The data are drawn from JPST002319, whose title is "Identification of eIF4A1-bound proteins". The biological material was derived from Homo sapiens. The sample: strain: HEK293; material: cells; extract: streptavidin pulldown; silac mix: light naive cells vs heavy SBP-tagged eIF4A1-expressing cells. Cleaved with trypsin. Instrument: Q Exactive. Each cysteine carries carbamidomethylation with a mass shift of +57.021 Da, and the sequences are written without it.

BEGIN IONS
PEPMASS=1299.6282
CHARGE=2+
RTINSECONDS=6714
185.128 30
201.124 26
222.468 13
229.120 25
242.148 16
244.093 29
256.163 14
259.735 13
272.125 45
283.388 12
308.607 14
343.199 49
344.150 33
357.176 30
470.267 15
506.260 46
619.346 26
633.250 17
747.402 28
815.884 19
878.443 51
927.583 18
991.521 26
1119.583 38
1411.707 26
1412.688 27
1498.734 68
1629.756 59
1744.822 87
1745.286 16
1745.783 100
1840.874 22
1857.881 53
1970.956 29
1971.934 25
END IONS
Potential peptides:
  GVDLDQLLDMSYEQLMQLYSAR[Label:13C(6)15N(4)], near certain, 99%
Mods: a heavy SILAC label on R22
Elemental formula: C106[13C]6H178N24[15N]4O38S2
Calculated mass: 2597.2381 Da
Share of listed intensity explained: 72%
Cleavages seen: 16 of 21
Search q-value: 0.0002
Fragment annotation:
185.128 y1
201.124 DL-CO internal
229.120 DL internal
242.148 QL internal
244.093 DQ internal
256.163 y2
272.125 b3
343.199 y3
357.176 LDQ internal
506.260 y4
619.346 y5
747.402 y6
878.443 y7
991.521 y8
1119.583 y9
1411.707 y11
1498.734 y12
1629.756 y13
1744.822 y14
1840.874 y15-NH3
1857.881 y15
1970.956 y16